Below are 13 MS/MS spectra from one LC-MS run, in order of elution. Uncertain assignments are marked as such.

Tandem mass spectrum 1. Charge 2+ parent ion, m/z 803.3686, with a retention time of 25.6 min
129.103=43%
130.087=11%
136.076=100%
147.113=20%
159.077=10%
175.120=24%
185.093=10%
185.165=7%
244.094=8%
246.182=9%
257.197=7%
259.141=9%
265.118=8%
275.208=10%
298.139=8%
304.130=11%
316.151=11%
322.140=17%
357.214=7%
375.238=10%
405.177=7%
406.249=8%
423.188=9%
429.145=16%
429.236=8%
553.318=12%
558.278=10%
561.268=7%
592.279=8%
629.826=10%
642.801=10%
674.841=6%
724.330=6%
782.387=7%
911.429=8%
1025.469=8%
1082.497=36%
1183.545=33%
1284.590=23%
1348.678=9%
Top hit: TGYTTGNENDFMKK, probability 99%
PTMs: none
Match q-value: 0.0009
Ions assigned: 129.103 y1-H2O+, 130.087 y1-NH3+, 136.076 imm. Y, 147.113 y1+, 159.077 b2+, 244.094 int. NE, 257.197 y2-H2O+, 265.118 int. YT, 275.208 y2+, 304.130 b3-H2O+, 322.140 b3+, 405.177 b4-H2O+, 406.249 y3+, 423.188 b4+, 553.318 y4+, 592.279 y10++, 642.801 y11++, 724.330 y12++, 782.387 y6+, 911.429 y7+, 1025.469 y8+, 1082.497 y9+, 1183.545 y10+, 1284.590 y11+

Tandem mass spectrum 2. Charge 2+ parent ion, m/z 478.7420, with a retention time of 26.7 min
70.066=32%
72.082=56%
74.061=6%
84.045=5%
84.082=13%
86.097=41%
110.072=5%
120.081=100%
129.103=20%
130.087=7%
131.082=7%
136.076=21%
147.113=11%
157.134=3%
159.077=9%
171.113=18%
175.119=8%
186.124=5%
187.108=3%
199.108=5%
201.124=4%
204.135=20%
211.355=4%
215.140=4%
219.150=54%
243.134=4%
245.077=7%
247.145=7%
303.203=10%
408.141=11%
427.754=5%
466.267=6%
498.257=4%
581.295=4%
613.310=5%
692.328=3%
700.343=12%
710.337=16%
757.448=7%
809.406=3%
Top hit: FVEDYVGK, probability 99%
PTMs: none
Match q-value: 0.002
Ions assigned: 72.082 imm. V, 84.045 imm. E-H2O, 84.082 imm. K-NH3, 120.081 imm. F, 129.103 y1-H2O+, 130.087 y1-NH3+, 136.076 imm. Y, 147.113 y1+, 186.124 y2-H2O+, 187.108 y2-NH3+, 204.135 y2+, 219.150 a2+, 245.077 int. ED, 247.145 b2+, 303.203 y3+, 408.141 int. EDY, 466.267 y4+, 581.295 y5+, 692.328 y6-H2O+, 710.337 y6+, 809.406 y7+

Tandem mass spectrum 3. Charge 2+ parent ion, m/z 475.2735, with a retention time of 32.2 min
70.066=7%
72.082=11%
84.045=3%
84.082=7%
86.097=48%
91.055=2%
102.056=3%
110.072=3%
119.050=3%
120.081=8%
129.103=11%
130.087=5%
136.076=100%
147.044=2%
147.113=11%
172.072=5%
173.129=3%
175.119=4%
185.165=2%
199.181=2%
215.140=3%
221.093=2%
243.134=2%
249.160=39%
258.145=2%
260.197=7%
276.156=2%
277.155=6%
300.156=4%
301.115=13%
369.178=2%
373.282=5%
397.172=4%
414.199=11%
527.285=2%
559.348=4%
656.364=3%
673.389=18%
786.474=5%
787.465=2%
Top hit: YLNGELIK, probability 90%
PTMs: none
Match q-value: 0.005
Ions assigned: 84.045 imm. E-H2O, 84.082 imm. K-NH3, 86.097 imm. L/I, 102.056 imm. E, 129.103 y1-H2O+, 130.087 y1-NH3+, 136.076 imm. Y, 147.113 y1+, 172.072 int. NG, 215.140 int. EL-CO, 243.134 int. EL, 249.160 a2+, 260.197 y2+, 277.155 b2+, 300.156 int. GEL, 301.115 int. NGE, 373.282 y3+, 414.199 int. LNGE, 559.348 y5+, 656.364 y6-NH3+, 673.389 y6+, 786.474 y7+

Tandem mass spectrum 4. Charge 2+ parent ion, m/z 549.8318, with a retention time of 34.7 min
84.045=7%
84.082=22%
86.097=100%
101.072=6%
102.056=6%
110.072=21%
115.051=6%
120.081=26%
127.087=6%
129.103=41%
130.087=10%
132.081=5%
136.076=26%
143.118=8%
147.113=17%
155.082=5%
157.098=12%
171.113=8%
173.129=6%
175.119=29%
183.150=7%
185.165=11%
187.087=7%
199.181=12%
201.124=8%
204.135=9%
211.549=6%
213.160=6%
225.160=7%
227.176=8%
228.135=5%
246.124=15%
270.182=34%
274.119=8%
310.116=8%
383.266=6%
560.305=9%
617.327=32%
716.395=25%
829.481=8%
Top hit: GVLLVGPTGTGK, probability 98%
PTMs: none
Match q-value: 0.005
Ions assigned: 84.082 imm. K-NH3, 86.097 imm. L/I, 127.087 int. GP-CO, 129.103 a2+, 130.087 y1-NH3+, 147.113 y1+, 155.082 int. GP, 157.098 b2+, 185.165 int. VL-CO, 199.181 int. LL-CO, 204.135 y2+, 213.160 int. VL, 227.176 int. LL, 270.182 b3+, 383.266 b4+, 560.305 y6+, 617.327 y7+, 716.395 y8+, 829.481 y9+

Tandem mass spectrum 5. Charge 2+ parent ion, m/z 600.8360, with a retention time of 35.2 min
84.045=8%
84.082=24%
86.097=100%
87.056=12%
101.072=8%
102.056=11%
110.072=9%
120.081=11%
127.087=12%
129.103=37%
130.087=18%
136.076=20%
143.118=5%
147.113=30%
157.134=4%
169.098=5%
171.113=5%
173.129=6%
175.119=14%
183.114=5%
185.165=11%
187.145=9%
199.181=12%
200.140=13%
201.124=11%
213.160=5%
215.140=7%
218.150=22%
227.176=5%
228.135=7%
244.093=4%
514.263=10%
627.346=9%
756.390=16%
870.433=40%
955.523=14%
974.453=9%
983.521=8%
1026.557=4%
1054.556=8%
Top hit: RLEDLENIAK, probability 95%
PTMs: none
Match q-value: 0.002
Ions assigned: 84.045 imm. E-H2O, 84.082 imm. K-NH3, 86.097 imm. L/I, 87.056 imm. N, 102.056 imm. E, 129.103 y1-H2O+, 130.087 y1-NH3+, 147.113 y1+, 200.140 y2-H2O+, 201.124 y2-NH3+, 218.150 y2+, 228.135 int. NI, 244.093 int. EN, 514.263 b4+, 627.346 b5+, 756.390 b6+, 870.433 b7+, 955.523 a8+, 983.521 b8+, 1026.557 y9-H2O+, 1054.556 b9+

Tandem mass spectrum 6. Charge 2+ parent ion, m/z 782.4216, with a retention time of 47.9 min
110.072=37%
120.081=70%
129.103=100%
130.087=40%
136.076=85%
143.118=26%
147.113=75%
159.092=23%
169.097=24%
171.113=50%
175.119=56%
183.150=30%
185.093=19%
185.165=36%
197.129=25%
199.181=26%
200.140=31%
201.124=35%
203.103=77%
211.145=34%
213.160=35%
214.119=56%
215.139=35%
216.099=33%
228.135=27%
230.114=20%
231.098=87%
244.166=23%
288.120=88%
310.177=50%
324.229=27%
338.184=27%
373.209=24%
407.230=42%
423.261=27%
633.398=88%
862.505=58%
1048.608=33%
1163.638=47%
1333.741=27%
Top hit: TEGLDSVTQPIIYK, probability 99%
PTMs: none
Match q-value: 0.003
Ions assigned: 129.103 y1-H2O+, 130.087 y1-NH3+, 136.076 imm. Y, 143.118 int. GL-CO, 147.113 y1+, 171.113 int. GL, 183.150 int. PI-CO, 201.124 int. VT, 203.103 a2+, 211.145 int. PI, 230.114 int. TQ, 231.098 b2+, 288.120 b3+, 310.177 y2+, 324.229 int. PII, 423.261 y3+, 633.398 y5+, 862.505 y7+, 1048.608 y9+, 1163.638 y10+, 1333.741 y12+

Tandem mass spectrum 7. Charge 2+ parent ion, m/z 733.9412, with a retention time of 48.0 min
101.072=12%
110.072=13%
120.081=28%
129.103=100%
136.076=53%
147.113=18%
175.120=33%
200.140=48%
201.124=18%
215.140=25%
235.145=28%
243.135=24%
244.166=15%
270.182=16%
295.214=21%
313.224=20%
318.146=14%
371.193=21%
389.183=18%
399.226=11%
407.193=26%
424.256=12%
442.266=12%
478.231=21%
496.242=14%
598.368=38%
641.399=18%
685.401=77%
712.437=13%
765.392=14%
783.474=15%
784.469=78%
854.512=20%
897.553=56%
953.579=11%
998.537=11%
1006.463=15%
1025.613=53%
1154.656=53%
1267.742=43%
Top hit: AKLEQLVSPIVNR, probability 99%
PTMs: none
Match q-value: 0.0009
Ions assigned: 101.072 imm. Q, 175.120 y1+, 200.140 b2+, 215.140 int. LE-CO, 243.135 int. LE, 295.214 b3-H2O+, 313.224 b3+, 371.193 int. LEQ, 424.256 b4-H2O+, 442.266 b4+, 598.368 y5+, 685.401 y6+, 784.469 y7+, 897.553 y8+, 1025.613 y9+, 1154.656 y10+, 1267.742 y11+

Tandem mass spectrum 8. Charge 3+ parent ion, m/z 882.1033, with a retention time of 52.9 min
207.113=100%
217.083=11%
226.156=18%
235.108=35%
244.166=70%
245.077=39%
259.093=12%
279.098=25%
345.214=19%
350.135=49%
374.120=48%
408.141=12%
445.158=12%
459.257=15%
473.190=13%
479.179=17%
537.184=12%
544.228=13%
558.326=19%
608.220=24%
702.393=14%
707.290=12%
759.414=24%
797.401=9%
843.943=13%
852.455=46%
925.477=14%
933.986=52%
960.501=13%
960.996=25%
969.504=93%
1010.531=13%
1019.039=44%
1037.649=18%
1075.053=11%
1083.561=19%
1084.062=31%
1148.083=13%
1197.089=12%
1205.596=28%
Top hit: AYDEEVAYWNHNDRPLIVNTPK, probability 99%
PTMs: none
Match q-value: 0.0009
Ions assigned: 207.113 a2+, 217.083 int. DE-CO, 226.156 y2-H2O+, 235.108 b2+, 244.166 y2+, 245.077 int. DE, 259.093 int. EE, 279.098 int. YD, 345.214 y3+, 350.135 b3+, 374.120 int. DEE, 408.141 int. YDE, 459.257 y4+, 473.190 int. DEEV, 479.179 b4+, 537.184 int. YDEE, 558.326 y5+, 608.220 b5+, 702.393 y12++, 707.290 b6+, 759.414 y13++, 843.943 y14-NH3++, 852.455 y14++, 925.477 y15-NH3++, 933.986 y15++, 960.501 y16-H2O++, 960.996 y16-NH3++, 969.504 y16++, 1010.531 y17-NH3++, 1019.039 y17++, 1037.649 y9+, 1075.053 y18-NH3++, 1083.561 y18++, 1084.062 y18++ iso1, 1148.083 y19++, 1197.089 y20-NH3++, 1205.596 y20++

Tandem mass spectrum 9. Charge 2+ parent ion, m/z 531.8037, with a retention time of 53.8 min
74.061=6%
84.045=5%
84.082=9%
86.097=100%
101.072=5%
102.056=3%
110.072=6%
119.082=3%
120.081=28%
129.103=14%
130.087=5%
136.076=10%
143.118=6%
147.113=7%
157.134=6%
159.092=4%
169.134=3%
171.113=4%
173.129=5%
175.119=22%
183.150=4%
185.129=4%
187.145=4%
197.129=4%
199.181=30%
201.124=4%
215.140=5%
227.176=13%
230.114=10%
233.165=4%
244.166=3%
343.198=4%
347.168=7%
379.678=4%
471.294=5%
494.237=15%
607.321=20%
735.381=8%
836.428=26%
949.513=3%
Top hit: LITQLFGDR, probability 99%
PTMs: none
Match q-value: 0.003
Ions assigned: 74.061 imm. T, 84.045 imm. Q-NH3, 86.097 imm. L/I, 101.072 imm. Q, 120.081 imm. F, 175.119 y1+, 187.145 int. IT-CO, 197.129 int. IT-H2O, 199.181 a2+, 215.140 int. IT, 227.176 b2+, 230.114 int. TQ, 343.198 int. ITQ, 347.168 y3+, 494.237 y4+, 607.321 y5+, 735.381 y6+, 836.428 y7+, 949.513 y8+

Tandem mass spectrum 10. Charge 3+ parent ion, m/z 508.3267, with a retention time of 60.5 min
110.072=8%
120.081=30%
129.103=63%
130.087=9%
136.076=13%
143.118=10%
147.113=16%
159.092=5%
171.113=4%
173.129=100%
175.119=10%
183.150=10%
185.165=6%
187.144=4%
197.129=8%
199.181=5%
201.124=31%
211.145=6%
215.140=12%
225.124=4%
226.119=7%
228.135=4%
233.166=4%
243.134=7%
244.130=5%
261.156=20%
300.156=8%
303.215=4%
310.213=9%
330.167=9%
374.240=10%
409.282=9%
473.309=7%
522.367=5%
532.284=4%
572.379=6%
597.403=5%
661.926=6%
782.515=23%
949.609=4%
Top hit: SLELGLKPIVVINK, probability 99%
PTMs: none
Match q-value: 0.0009
Ions assigned: 129.103 y1-H2O+, 130.087 y1-NH3+, 143.118 int. LG-CO, 147.113 y1+, 171.113 int. LG, 173.129 a2+, 183.150 int. PI-CO, 201.124 b2+, 211.145 int. PI, 215.140 int. LE-CO, 225.124 int. LE-H2O, 228.135 int. IN, 243.134 int. LE, 244.130 y2-NH3+, 261.156 y2+, 300.156 int. ELG, 310.213 int. PIV, 330.167 b3+, 374.240 y3+, 409.282 int. PIVV, 473.309 y4+, 522.367 int. PIVVI, 572.379 y5+, 597.403 y11++, 661.926 y12++, 782.515 y7+

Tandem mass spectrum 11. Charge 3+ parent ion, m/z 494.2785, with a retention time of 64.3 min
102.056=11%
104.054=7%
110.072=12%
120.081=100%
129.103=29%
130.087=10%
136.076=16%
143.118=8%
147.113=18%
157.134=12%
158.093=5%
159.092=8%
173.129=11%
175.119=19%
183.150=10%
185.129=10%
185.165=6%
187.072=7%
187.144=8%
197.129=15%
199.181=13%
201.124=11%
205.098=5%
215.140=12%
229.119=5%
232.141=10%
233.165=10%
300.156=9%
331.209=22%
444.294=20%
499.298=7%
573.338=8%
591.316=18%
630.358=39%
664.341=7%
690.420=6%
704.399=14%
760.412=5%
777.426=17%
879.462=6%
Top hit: KYDALLFGEIVGR, probability 99%
PTMs: none
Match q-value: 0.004
Ions assigned: 102.056 imm. E, 120.081 imm. F, 136.076 imm. Y, 157.134 int. AL-CO, 158.093 y1-NH3+, 175.119 y1+, 185.129 int. AL, 187.072 int. DA, 205.098 int. FG, 232.141 y2+, 300.156 int. DAL, 331.209 y3+, 444.294 y4+, 573.338 y5+, 591.316 b5+, 630.358 y6+, 704.399 b6+, 777.426 y7+

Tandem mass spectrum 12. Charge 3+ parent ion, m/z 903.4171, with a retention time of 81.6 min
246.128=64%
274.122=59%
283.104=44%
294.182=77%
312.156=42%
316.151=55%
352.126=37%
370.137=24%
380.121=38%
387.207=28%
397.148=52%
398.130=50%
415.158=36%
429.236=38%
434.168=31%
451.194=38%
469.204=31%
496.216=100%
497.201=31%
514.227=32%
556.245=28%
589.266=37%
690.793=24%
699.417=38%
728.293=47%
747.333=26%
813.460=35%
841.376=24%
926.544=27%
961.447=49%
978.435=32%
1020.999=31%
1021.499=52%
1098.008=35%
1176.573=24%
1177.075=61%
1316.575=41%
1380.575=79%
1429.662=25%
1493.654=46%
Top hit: no confident match

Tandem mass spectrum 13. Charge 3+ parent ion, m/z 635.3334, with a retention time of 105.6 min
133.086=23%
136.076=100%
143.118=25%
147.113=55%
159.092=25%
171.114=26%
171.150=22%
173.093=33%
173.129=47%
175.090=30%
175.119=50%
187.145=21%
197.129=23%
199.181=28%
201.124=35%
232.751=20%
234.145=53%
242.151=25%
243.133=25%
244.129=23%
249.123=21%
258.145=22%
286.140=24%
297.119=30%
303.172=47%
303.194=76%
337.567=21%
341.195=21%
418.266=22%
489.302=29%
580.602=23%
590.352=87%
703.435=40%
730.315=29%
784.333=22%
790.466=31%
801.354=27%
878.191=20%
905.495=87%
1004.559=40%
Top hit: unassigned

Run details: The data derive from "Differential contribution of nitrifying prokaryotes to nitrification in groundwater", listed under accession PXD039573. Groundwater filtered on 0.2 µm filters; phenol-chloroform protein extraction, SDS-PAGE, in-gel trypsin digestion; nanoLC-MS/MS on Q Exactive HF with TriVersa NanoMate chip coupling; search against metagenome-assembled genome proteins. Recorded for this sample: material: groundwater filter biomass (0.2 µm); setting: karstic carbonate rock aquifer groundwater; extract: phenol-chloroform protein extract, in-gel tryptic digest. Protease for the digest: trypsin. Mass spectrometer Q Exactive HF, fragmentation HCD.